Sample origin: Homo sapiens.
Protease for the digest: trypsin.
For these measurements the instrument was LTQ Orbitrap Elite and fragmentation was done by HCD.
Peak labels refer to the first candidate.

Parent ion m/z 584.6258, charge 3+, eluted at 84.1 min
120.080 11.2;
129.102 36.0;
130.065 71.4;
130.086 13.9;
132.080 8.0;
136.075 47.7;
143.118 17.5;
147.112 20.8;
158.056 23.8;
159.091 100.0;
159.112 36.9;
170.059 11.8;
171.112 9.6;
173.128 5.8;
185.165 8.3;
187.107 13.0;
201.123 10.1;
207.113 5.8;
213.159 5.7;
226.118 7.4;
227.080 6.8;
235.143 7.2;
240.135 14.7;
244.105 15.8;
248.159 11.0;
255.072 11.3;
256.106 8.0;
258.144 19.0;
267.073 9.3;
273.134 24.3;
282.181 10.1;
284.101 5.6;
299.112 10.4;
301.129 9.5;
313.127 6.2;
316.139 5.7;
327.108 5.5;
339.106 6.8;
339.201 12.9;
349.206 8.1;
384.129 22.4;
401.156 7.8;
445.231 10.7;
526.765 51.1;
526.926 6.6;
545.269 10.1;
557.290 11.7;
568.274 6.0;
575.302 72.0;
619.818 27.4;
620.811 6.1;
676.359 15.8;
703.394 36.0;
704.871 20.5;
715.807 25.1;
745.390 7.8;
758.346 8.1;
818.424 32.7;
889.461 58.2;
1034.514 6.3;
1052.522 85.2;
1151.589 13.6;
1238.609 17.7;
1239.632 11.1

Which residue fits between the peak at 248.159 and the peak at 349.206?
The gap amounts to 101.047; the matching residue is threonine (T) at residue mass 101.048.

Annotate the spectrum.
y1 at 147.112 | y2 at 248.159 | y3 at 349.206 | y5 at 575.302 | y6 at 703.394 | y7 at 818.424 | y8 at 889.461 | y8^2 at 445.231 | y9 at 1052.522 | y9^2 at 526.765 | y10 at 1151.589 | y11 at 1238.609 | y11^2 at 619.818 | y12^2 at 676.359 | y13^2 at 704.871 | b1 at 158.056 | b3 at 401.156 | y1-H2O at 129.102 | y1-NH3 at 130.086 | y5-H2O at 557.290 | y9-H2O at 1034.514 | b2-NH3 at 327.108 | b3-NH3 at 384.129 | a2 at 316.139 | int. GL-CO at 143.118 | int. SV-CO at 159.112 | int. GL at 171.112 | int. LS-CO at 173.128 | int. SV at 187.107 | int. LS at 201.123 | int. GLS-H2O at 240.135 | int. GLS at 258.144 | imm(Y) at 136.075 | imm(W) at 159.091

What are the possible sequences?
[+43.0058]-NWGLSVYADKPETTK
Confidence: 85%
Other candidates: other, 15%

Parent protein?
Alpha-1-acid glycoprotein 1 (ORM1, P02763), residues 139 to 153.